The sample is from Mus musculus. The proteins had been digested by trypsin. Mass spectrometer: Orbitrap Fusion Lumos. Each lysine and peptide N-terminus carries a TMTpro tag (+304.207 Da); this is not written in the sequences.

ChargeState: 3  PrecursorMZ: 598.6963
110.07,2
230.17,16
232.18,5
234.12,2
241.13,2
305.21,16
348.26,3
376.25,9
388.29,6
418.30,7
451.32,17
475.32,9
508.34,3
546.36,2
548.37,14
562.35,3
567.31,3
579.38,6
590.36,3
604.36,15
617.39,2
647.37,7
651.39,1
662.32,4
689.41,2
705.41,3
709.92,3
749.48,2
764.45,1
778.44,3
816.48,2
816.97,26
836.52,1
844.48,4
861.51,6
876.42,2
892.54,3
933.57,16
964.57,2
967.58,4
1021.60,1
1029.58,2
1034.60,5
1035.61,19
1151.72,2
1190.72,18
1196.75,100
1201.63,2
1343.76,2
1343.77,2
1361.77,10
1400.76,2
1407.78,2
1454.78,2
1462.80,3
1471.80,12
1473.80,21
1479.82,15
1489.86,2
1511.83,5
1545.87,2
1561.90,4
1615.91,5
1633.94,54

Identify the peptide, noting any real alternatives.
AVETRPSGLQK (confident)

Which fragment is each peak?
intact tag at 305.21; a1 at 348.26; b1 at 376.25; y1 at 451.32; b2 at 475.32; y2-NH3 at 562.35; y2 at 579.38; b3 at 604.36; b4 at 705.41; y10++ at 709.92; y4 at 749.48; y5 at 836.52; b5-NH3 at 844.48; b5 at 861.51; y6 at 933.57; y8 at 1190.72; b10 at 1343.76

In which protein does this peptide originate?
MAP7 domain-containing protein 1 (Map7d1, A2AJI0), residues 753 to 763.

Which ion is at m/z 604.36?
At m/z 604.36 the ion is b3, which denotes the first 3 residues (AVE), charge 1+.